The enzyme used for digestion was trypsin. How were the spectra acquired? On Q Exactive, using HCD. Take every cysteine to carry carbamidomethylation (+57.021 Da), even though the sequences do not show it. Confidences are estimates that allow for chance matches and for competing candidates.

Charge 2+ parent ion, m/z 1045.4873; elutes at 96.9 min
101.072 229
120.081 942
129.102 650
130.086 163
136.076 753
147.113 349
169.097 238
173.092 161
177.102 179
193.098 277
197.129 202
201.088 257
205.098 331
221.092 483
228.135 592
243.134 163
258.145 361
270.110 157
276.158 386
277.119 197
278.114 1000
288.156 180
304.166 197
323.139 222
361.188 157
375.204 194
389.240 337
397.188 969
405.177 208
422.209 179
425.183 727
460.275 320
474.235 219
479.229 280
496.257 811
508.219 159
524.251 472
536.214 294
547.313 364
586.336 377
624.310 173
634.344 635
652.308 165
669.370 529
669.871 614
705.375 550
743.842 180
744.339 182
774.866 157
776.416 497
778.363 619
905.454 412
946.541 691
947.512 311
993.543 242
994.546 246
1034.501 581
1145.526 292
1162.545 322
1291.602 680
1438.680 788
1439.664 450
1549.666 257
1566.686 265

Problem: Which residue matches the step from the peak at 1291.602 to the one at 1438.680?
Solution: The spacing comes out at 147.078. That corresponds to phenylalanine (F), residue mass 147.068.

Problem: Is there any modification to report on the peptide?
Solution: Nope.

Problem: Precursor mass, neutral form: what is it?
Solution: Applying (m/z − 1.00728) × 2 yields 2088.960 Da.

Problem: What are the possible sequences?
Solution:
#1 GYGFVQFEQEEAASSAIEK 99%

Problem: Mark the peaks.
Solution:
101.072  imm. Q
120.081  imm. F
129.102  y1-H2O
130.086  y1-NH3
136.076  imm. Y
147.113  y1
173.092  int. EA-CO
177.102  int. GF-CO
193.098  a2
201.088  int. EA
205.098  int. GF
221.092  b2
228.135  int. VQ
243.134  int. IE
258.145  y2-H2O
276.158  y2
277.119  int. FE
278.114  b3
304.166  int. GFV
375.204  int. FVQ
389.240  y3
397.188  a4
405.177  int. QFE
425.183  b4
460.275  y4
496.257  a5
524.251  b5
547.313  y5
624.310  a6
634.344  y6
652.308  b6
705.375  y7
774.866  y14-H2O^2+
776.416  y8
905.454  y9
1034.501  y10
1145.526  y11-NH3
1291.602  y12
1438.680  y13